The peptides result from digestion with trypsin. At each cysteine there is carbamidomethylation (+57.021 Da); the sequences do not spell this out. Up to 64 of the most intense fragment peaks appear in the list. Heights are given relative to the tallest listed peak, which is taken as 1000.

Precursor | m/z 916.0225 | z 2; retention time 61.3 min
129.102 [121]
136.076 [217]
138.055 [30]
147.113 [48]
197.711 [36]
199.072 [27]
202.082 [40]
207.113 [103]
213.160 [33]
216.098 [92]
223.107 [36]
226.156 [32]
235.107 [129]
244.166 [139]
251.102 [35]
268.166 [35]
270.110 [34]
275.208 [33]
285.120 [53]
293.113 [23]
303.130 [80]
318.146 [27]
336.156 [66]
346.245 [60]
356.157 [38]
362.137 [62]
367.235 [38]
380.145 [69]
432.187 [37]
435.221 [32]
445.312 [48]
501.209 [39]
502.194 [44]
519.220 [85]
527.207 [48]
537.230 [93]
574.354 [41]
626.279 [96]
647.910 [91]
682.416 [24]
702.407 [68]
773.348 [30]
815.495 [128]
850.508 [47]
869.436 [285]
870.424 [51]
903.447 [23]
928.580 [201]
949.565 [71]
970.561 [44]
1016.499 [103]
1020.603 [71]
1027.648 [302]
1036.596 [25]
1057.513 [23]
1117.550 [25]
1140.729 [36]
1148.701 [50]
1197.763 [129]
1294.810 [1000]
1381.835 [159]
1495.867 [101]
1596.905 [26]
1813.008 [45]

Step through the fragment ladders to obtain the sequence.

The precursor at m/z 916.0225 with charge 2+ has a neutral mass of 1830.030 Da.

y series (read from the C-terminus; start 19.018, water plus a proton):
y1 147.113: +128.095 = K
y2 275.208: +128.095 = K
y3 346.245: +71.037 = A
y4 445.312: +99.067 = V
y5 574.354: +129.042 = E
y6 702.407: +128.053 = Q
y7 815.495: +113.088 = L/I
y8 928.580: +113.085 = L/I
y9 1027.648: +99.068 = V
y10 1140.729: +113.081 = L/I
y11 1197.763: +57.034 = G
y12 1294.810: +97.047 = P
y13 1381.835: +87.025 = S
y14 1495.867: +114.032 = N
y15 1596.905: +101.038 = T
The whole peptide (MH+) lies 234.13 above the last y ion, matching a gap, not read here

b ladder (N-terminus first), start = proton (1.007):
b2 235.107: +234.100 = a gap, perhaps A + Y, or F + S, or H + P
b3 336.156: +101.049 = T
b5 537.230: +201.074 = a gap, perhaps N + S
b 903.447: +366.217 = a gap, not read here

These singly charged ions give only part of the sequence: (234.100 Da)TNSPGLVLLQEVAKK. Mass does not tell L from I, so L stands for either.

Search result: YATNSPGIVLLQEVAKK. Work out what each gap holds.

Gap 234.100 -> YA (234.100)
Its calculated mass is 1830.025 Da, and the precursor gives 1830.030.

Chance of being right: 99%
Peak labels: y1 (147.113), y2 (275.208), y3 (346.245), y4 (445.312), y5 (574.354), y6 (702.407), y7 (815.495), y8 (928.580), y9 (1027.648), y10 (1140.729), y11 (1197.763), y12 (1294.810), y12++ (647.910), y13 (1381.835), y14 (1495.867), y15 (1596.905), b2 (235.107), b3 (336.156), b5 (537.230), b9 (903.447), y1-H2O (129.102), y13-H2O++ (682.416), b3-H2O (318.146), b4-H2O (432.187), b5-H2O (519.220), a2 (207.113), internal-NS (202.082), internal-IV (213.160), internal-TN (216.098), internal-PGI (268.166), internal-TNS-H2O (285.120), internal-TNS (303.130), internal-NSPG (356.157), internal-PGIV (367.235), immonium Y (136.076)